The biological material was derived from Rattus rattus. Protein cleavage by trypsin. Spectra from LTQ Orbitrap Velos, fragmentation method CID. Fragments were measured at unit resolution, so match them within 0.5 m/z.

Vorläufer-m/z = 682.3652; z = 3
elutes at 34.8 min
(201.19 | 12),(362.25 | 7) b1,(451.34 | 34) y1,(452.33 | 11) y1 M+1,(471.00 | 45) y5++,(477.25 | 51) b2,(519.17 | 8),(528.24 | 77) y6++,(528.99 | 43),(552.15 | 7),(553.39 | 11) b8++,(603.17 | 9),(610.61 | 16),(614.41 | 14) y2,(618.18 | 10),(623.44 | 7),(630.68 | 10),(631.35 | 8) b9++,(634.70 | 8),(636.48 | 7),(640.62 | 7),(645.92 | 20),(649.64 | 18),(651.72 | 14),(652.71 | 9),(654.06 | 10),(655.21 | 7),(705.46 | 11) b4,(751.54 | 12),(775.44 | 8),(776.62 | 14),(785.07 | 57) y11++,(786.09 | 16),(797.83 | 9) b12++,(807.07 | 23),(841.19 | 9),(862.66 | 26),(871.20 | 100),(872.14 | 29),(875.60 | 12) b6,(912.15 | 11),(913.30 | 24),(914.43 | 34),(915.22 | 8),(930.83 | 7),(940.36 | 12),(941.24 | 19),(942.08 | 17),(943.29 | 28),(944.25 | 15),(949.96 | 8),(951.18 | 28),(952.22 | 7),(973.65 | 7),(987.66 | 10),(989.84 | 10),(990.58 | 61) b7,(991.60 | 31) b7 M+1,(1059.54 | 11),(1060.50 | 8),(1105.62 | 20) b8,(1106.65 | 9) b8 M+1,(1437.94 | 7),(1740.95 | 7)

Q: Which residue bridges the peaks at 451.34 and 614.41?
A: Observed difference: 163.07. Matching residue: tyrosine (Y). Residue mass: 163.06.

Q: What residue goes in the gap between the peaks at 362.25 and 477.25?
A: The spacing comes out at 115.00. That corresponds to aspartate (D), residue mass 115.03.

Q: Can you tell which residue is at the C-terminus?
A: K, lysine.

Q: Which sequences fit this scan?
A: (itraq8)-GDNNAVDDRGLYK(itraq8), 0.99

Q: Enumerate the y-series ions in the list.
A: y1, y2, y5, y6 and y11.